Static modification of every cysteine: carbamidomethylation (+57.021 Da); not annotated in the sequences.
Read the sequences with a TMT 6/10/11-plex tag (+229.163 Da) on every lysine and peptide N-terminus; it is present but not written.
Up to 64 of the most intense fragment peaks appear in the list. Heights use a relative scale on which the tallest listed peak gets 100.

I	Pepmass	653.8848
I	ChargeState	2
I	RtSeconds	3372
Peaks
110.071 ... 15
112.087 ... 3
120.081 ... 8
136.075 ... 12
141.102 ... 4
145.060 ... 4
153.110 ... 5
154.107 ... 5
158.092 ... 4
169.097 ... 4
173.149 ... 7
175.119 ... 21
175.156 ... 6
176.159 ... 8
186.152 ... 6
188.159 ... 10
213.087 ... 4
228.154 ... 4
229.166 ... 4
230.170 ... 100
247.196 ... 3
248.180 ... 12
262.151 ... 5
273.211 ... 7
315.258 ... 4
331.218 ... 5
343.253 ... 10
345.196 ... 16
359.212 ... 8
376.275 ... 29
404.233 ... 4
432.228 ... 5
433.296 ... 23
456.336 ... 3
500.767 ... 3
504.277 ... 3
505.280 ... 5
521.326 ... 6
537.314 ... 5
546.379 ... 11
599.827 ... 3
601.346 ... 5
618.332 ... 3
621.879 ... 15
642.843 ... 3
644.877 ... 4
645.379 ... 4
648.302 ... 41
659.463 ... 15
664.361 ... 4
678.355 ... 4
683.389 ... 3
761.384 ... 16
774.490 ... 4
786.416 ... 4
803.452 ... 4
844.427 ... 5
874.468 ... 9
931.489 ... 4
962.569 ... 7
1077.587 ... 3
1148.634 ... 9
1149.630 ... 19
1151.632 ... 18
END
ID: DSTDLLGK - almost certain
Formula: C51[13C]8H101N11[15N]2O19 | Share of listed intensity explained: 48% | Bonds covered: 7 of 7 | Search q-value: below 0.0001 | From protein: Calcium/calmodulin-dependent protein kinase type IV (Camk4, P08414) | Location: 363-370
Peak labels:
tag ion: 230.170
b4: 648.302
y1: 376.275
y2: 433.296
b1: 345.196
b5: 761.384
y4: 659.463
y3: 546.379
b6: 874.468
y7: 962.569
b2: 432.228
a3: 505.280
parent-H2O(2+)+i: 645.379
y5: 774.490
parent-H2O(2+): 644.877
a2: 404.233
b7: 931.489

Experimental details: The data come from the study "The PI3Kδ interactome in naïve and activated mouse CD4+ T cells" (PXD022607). Sample species: Mus musculus. Affinity purification of biotin-tagged PI3K p110δ from primary mouse CD4+ T cells, compared with control purifications from BirA-only mice, identifies the p110δ interactome. Purifications from unstimulated and TCR-stimulated cells were compared, and the interactome of naïve CD4+ T cells was compared with that of IL-2-expanded T cell blasts. Three independent experiments were TMT10plex-labelled and pooled. The sample: material: CD4+ T cell blasts; extract: streptavidin affinity purification; mixed: p110δ-AviTag vs control pull-down, unstimulated vs TCR-stimulated. Digest: trypsin. Acquisition: HCD on Q Exactive Plus.